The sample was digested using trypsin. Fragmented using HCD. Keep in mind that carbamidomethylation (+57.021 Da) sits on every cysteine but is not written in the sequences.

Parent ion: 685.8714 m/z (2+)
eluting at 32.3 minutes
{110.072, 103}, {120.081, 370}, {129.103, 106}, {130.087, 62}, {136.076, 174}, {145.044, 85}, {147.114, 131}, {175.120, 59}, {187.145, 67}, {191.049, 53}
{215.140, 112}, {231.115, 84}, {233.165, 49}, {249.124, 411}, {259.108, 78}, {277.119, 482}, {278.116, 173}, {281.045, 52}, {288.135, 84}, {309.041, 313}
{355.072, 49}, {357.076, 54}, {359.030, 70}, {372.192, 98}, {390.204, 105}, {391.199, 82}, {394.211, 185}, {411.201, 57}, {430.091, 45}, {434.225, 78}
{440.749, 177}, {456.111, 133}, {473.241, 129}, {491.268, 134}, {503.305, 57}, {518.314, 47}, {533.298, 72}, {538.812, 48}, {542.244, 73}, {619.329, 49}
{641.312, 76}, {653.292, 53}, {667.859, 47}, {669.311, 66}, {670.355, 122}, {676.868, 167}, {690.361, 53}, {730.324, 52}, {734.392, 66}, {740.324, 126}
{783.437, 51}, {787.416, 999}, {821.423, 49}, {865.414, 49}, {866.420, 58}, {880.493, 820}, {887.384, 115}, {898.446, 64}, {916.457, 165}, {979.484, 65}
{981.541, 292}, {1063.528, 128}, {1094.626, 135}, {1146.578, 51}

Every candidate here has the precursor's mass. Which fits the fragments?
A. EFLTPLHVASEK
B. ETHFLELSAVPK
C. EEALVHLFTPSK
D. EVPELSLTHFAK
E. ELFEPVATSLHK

The answer is A, EFLTPLHVASEK.

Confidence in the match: almost certain, 99%
Peak identities: y8 880.493; b2 277.119; a2 249.124; imm F 120.081; y9 981.541; y8 2+ 440.749; parent-H2O 2+ 676.868; y10 1094.626; y1 147.114; b4-H2O 473.241; y6 670.355; internal LT 215.140; y1-H2O 129.103; b3 390.204; imm H 110.072; b3-H2O 372.192; y4 434.225; b2-H2O 259.108; y5 533.298; internal LT-CO 187.145; y1-NH3 130.087; y7 783.437; y10-H2O 2+ 538.812; internal PLHVA 518.314